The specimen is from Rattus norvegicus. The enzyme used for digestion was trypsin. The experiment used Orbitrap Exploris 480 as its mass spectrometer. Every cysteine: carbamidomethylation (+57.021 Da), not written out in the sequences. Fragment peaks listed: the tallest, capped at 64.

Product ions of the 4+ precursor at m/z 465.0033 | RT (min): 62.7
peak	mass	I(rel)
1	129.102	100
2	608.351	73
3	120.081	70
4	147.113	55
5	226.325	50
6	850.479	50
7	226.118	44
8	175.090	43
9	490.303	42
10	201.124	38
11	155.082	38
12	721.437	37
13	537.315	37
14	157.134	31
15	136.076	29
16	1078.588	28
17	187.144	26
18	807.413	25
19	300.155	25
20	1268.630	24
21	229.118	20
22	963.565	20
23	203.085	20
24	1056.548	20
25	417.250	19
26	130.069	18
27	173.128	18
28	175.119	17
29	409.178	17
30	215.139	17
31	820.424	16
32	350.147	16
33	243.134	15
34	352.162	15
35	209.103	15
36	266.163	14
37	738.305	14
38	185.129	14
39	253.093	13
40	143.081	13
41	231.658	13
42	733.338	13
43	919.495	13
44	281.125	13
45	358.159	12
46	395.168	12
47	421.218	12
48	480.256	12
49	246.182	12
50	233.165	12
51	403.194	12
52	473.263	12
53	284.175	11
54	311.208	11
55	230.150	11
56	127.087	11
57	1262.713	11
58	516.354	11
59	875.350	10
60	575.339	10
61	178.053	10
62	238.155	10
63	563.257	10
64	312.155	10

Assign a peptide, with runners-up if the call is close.
TKFLVPDHVNMSELVK, probability 99%

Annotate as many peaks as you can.
F immonium = 120.081, y1-H2O = 129.102, y1 = 147.113, b2 = 230.150, y2 = 246.182, b4 = 490.303, y5 = 575.339, y7 = 820.424, y8 = 919.495, y9 = 1056.548, y11 = 1268.630

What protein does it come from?
Microtubule-associated protein 1 light chain 3 alpha (Map1lc3a, Q6XVN8), residues 50 to 65.

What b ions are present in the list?
b2 and b4.

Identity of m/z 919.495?
The ion y8 accounts for m/z 919.495: the last 8 residues (VNMSELVK), charge 1+.

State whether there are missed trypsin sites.
1 found, after K2.